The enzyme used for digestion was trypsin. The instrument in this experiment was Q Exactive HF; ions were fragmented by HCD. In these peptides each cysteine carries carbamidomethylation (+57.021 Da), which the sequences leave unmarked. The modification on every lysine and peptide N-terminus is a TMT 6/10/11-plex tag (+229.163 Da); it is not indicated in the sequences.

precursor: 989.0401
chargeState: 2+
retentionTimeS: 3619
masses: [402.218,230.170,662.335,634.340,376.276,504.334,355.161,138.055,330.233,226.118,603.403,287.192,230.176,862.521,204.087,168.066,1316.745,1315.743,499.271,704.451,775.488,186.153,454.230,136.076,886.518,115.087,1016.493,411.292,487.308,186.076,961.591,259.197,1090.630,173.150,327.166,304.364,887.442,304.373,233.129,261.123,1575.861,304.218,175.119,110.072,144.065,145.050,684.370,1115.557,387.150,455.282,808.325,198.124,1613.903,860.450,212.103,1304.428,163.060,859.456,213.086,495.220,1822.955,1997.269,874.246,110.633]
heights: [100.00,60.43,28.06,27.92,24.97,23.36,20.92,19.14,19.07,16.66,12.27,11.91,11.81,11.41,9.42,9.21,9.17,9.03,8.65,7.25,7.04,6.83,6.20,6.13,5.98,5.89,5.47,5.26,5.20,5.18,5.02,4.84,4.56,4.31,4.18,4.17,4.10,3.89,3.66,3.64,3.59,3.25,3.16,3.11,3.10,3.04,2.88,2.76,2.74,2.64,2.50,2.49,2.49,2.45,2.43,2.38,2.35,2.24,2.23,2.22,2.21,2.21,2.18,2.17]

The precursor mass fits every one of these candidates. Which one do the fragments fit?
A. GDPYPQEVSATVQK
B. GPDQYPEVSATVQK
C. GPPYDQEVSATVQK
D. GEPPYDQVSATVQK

A, sequence GDPYPQEVSATVQK. Counting the matched b and y ions gives 17 for A, 13 for B, 12 for C and 11 for D.

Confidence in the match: 0.99
Peak labels:
136.08	Imm-Y
198.12	internal PQ-28
213.09	internal DP
226.12	internal PQ
230.17	whole tag
233.13	internal PY-28
259.20	a1
261.12	internal PY
287.19	b1
355.16	internal PQE
376.28	y1
402.22	b2
454.23	internal PQEV
487.31	y2-17
499.27	b3
504.33	y2
603.40	y3
634.34	a4
662.34	b4
704.45	y4
775.49	y5
859.46	a6
862.52	y6
887.44	b6
961.59	y7
1016.49	b7
1090.63	y8
1115.56	b8
1315.74	y10
1316.75	y10+i
1575.86	y12